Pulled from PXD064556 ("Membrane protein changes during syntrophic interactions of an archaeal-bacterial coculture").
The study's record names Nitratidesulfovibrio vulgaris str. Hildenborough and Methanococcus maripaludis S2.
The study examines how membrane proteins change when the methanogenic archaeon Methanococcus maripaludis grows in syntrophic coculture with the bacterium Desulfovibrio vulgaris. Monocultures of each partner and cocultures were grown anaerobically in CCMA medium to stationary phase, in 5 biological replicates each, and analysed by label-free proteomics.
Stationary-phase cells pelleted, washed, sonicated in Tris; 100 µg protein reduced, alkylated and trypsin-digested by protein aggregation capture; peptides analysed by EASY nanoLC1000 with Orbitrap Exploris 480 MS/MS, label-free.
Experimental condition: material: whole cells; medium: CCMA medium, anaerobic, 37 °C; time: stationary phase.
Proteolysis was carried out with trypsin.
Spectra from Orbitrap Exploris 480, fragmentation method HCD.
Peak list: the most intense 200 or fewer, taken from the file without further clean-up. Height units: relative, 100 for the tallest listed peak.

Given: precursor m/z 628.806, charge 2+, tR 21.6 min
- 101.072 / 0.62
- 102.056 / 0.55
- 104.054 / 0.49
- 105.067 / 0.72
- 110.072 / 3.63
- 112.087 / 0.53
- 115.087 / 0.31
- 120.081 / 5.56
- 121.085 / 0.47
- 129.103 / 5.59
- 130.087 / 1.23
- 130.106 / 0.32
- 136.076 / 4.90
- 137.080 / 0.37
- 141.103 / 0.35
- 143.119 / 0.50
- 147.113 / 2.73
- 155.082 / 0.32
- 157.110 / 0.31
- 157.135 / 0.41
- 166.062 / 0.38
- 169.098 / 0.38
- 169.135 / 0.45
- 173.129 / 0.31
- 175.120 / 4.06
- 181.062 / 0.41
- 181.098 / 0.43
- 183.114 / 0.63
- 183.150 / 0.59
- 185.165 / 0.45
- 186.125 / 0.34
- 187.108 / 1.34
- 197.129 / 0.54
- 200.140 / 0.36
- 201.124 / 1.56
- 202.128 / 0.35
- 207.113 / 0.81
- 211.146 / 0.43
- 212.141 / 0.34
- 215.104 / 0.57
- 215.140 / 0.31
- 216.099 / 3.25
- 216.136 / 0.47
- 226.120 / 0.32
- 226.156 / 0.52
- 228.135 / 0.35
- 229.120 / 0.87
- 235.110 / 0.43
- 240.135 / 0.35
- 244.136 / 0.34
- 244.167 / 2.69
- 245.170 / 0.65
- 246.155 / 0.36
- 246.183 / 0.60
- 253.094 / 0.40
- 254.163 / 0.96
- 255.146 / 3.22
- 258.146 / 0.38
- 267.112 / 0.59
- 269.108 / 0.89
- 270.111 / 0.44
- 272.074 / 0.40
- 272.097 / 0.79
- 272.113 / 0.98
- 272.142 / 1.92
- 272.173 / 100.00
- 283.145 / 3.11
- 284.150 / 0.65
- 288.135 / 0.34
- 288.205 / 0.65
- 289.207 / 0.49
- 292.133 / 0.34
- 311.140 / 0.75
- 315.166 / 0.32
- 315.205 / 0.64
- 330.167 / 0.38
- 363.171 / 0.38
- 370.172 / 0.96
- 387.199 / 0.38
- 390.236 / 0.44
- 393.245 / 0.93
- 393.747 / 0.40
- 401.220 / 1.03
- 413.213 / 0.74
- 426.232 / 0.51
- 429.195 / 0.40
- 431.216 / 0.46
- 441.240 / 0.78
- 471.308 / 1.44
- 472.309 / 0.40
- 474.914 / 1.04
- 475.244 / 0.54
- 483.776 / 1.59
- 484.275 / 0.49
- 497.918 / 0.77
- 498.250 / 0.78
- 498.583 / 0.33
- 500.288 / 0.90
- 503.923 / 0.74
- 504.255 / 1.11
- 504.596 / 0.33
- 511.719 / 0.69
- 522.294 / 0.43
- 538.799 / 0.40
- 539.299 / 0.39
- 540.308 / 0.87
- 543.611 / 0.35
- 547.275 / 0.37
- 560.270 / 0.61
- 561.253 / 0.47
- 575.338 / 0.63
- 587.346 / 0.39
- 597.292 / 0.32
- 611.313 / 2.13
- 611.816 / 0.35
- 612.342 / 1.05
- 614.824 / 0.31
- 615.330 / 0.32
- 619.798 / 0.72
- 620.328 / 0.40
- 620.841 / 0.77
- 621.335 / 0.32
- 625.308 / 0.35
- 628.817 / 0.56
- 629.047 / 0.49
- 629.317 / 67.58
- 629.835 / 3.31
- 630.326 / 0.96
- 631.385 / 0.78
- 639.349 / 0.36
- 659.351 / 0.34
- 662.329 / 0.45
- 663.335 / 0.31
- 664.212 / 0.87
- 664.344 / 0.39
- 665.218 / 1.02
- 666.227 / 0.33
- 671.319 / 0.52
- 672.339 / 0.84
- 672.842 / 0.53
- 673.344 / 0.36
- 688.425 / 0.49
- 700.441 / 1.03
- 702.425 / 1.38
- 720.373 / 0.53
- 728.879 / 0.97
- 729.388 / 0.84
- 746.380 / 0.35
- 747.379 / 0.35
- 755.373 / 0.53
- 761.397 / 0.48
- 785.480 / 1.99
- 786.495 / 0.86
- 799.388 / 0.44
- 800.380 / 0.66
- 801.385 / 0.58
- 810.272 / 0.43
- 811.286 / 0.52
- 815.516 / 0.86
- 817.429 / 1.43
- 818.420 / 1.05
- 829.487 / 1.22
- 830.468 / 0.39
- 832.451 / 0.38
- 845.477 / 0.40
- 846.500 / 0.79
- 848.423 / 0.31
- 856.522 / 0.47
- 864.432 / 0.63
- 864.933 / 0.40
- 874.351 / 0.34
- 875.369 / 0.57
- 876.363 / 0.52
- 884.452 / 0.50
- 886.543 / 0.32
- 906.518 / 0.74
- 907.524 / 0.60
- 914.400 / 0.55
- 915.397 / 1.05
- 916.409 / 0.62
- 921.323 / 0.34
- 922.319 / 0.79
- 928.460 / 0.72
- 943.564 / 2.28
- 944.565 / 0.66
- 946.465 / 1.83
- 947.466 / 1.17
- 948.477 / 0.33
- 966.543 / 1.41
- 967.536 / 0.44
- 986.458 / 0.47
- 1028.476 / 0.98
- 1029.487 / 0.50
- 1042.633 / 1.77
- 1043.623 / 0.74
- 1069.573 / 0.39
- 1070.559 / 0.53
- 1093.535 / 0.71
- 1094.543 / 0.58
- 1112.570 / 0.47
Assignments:
ion	m/z
E immonium	102.056
H immonium	110.072
F immonium	120.081
F immonium iso1	121.085
y1-18	129.103
y1-17	130.087
y1-18 iso1	130.106
Y immonium	136.076
Y immonium iso1	137.080
y1	147.113
y2-18	258.146
a2	283.145
a2 iso1	284.150
b2	311.140
y3	413.213
y9^2	547.275
prec-18^2	619.798
y5	659.351
y7-17	800.380
y7-17 iso1	801.385
y7	817.429
y8-18	928.460
y8	946.465
y8 iso1	947.466
y8 iso2	948.477
y9	1093.535
y9 iso1	1094.543
Leading candidate: YFEGTVFHEK (fairly high)
Modified residues: none; Elemental formula: C60H81N13O17; Bonds covered: 6 of 9; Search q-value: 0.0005; Protein match: Uncharacterized protein (MMP1498, Q6LX54); Residues: 207-216; Taxon: Methanococcus maripaludis; Stretches of unproven order: G4-T5, V6-F7, H8-E9